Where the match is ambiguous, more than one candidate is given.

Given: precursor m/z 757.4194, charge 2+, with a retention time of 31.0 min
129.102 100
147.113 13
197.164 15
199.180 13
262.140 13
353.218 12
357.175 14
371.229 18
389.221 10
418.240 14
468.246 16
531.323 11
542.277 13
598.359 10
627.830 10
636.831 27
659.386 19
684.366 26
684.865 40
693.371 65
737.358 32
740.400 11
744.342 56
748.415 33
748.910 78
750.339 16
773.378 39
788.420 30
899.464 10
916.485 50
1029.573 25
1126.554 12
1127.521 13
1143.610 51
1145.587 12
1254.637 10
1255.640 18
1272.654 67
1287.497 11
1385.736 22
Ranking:
1. KIENLQEQLRDK: 0.99
Molecular formula: C64H112N20O22
Mass error: -1.2 ppm
Matched intensity: 76%
Bond coverage: 11 of 11
Order not fixed by the main ion series: none
Peak labels: {"y1-H2O": 129.102, "y1": 147.113, "y2": 262.140, "b3-H2O": 353.218, "int. IEN": 357.175, "b3": 371.229, "y3": 418.240, "b4-NH3": 468.246, "y4": 531.323, "b5": 598.359, "y10-H2O 2+": 627.830, "y10 2+": 636.831, "y5": 659.386, "b11 2+": 684.366, "y11-NH3 2+": 684.865, "y11 2+": 693.371, "precursor-H2O 2+": 748.415, "precursor-NH3 2+": 748.910, "y6": 788.420, "y7-NH3": 899.464, "y7": 916.485, "y8": 1029.573, "y9": 1143.610, "y10-H2O": 1254.637, "y10-NH3": 1255.640, "y10": 1272.654, "y11": 1385.736}

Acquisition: The sample material stems from Homo sapiens. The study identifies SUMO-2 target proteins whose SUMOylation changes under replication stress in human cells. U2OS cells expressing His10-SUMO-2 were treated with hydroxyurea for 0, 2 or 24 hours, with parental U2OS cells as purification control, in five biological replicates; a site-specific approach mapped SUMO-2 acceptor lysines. Conditions of this sample: strain: U2OS; treatment: hydroxyurea; time: 24 h; extract: His10-SUMO-2 conjugate purification (denaturing). Protease: trypsin. Note that fragmentation was by HCD.